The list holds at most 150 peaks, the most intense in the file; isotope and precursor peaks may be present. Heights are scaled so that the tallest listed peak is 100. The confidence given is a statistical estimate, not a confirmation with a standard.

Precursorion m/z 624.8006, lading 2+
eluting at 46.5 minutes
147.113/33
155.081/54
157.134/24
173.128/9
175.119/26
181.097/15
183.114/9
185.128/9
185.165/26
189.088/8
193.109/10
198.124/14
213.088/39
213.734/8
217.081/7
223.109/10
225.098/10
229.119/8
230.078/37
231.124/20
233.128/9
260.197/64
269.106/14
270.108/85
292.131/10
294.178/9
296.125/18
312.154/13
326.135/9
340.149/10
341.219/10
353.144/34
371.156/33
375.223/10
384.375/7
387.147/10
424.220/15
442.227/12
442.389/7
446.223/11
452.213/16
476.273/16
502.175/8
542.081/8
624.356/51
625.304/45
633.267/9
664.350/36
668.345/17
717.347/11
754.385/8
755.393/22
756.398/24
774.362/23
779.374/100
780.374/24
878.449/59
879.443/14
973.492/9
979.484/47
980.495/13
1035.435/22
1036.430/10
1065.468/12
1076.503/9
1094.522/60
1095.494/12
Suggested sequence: GPDTVDSTTDIK
Estimated confidence: very high, 99%
Chemical formula: C51H85N13O23; Monoisotopic mass: 1247.5881 Da; Precursor mass error: -1.2 ppm; Neutral mass: 1247.587 Da
Identified fragments:
- 147.113: y1
- 155.081: b2
- 189.088: int. ST
- 213.088: int. PD
- 217.081: int. DT
- 229.119: int. DI
- 260.197: y2
- 270.108: b3
- 353.144: b4-H2O
- 371.156: b4
- 375.223: y3
- 452.213: b5-H2O
- 476.273: y4
- 664.350: y6
- 779.374: y7
- 780.374: y7 isotope
- 878.449: y8
- 1076.503: y10-H2O
- 1094.522: y10

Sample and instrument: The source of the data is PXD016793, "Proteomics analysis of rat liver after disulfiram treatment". Taxonomy: Rattus norvegicus. Sample conditions: strain: Sprague-Dawley; material: liver; treatment: none (standard diet alone); dose: 0 mg/kg body weight; medium: standard diet; time: 12 weeks. Protease: trypsin. Measured on Q Exactive (HCD).